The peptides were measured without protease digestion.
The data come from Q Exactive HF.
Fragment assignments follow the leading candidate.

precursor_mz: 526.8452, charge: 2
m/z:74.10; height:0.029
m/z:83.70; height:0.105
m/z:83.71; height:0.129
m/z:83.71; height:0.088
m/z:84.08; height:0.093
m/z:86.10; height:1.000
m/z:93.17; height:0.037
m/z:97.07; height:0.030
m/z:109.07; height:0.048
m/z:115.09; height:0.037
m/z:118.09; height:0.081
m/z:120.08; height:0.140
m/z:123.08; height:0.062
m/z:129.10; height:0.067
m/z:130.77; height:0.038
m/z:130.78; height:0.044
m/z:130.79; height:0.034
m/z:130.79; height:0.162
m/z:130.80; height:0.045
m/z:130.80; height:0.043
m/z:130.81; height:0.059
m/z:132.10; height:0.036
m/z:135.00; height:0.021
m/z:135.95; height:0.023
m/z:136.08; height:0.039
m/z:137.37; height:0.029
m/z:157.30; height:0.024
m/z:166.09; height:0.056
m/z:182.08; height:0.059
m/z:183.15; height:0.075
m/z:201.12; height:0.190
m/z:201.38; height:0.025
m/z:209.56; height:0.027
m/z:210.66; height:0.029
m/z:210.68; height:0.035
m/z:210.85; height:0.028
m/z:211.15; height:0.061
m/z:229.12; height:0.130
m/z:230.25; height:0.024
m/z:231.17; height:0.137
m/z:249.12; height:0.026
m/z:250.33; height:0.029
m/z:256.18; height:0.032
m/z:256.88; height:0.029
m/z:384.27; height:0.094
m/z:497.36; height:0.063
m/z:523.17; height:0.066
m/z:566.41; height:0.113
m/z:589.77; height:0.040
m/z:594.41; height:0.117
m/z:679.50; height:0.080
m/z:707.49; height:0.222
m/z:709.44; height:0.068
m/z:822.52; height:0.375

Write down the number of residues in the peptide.
The peptide is 9 residues long.

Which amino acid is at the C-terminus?
Valine, written V.

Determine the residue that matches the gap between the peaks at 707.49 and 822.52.
Observed 115.03, residue mass 115.03, matched to aspartate (D).

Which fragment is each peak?
84.08 = immonium K-NH3; 86.10 = immonium L/I; 118.09 = y1; 183.15 = int(PI-CO); 201.12 = int(ID-CO); 211.15 = int(PI); 229.12 = int(ID); 231.17 = y2; 256.18 = b2; 384.27 = b3; 566.41 = a5; 594.41 = b5; 679.50 = a6; 707.49 = b6; 822.52 = b7

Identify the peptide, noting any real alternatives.
RVKPIIDLV
Est. probability: 99%